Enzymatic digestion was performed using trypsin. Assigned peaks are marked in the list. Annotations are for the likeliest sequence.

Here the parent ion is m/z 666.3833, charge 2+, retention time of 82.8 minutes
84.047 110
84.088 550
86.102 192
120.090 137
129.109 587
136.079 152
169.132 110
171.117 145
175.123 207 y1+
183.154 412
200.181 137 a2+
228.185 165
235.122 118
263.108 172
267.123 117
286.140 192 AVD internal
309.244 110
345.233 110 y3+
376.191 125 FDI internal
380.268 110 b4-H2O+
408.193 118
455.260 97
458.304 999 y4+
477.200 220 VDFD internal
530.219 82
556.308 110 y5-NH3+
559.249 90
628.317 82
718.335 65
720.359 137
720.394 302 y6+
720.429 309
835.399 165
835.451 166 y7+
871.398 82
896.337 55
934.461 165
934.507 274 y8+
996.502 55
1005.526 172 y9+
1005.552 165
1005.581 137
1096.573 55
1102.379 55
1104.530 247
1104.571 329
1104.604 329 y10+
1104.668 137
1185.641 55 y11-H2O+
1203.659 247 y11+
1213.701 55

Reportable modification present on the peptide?
None to report.

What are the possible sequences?
- KVVAVDFDIGLR: 99%